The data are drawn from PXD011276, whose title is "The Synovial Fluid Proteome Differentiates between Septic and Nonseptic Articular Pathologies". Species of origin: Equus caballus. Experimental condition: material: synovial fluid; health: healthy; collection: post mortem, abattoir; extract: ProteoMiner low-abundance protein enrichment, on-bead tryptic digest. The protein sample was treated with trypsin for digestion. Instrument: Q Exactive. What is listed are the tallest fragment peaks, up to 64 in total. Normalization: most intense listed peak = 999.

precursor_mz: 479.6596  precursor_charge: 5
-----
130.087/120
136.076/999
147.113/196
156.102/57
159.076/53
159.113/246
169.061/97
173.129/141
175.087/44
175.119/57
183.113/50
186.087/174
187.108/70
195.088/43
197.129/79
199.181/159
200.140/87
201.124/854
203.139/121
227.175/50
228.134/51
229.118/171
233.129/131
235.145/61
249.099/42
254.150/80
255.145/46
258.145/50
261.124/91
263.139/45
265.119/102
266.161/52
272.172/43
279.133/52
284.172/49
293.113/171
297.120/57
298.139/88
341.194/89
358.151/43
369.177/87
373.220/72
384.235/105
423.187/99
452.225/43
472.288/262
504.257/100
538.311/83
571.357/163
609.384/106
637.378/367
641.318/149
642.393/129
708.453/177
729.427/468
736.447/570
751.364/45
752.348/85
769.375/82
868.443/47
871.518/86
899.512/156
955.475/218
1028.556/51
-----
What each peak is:
mz,ion
147.113,y1 +K
284.172,y2 +H
341.194,y3 +G
504.257,y4 +Y
641.318,y5 +H
769.375,y6 +Q
868.443,y7 +V
955.475,y8 +S
228.134,b2 +(+57.02)-GL
384.235,b3 +R
538.311,b5 +PG
637.378,b6 +V
736.447,b7 +V
899.512,b8 +Y
1028.556,b9 +E
130.087,y1-NH3
266.161,y2-H2O
752.348,y6-NH3
200.140,a2
609.384,a6
708.453,a7
871.518,a8
159.113,int SV-CO
173.129,int IS-CO
183.113,int IS-H2O
186.087,int GQ
187.108,int SV
195.088,int GH
199.181,int LI-CO
201.124,int IS
227.175,int LI
235.145,int VY-CO
254.150,int PGV
263.139,int VY
265.119,int YE-CO
293.113,int YE
358.151,int HYG
452.225,int SVQH
136.076,Y immonium
Peptide candidates: {"(+57.02)-GLRPGVVYEGQLISVQHYGHK": 0.70}
Neutral mass: 2393.262 Da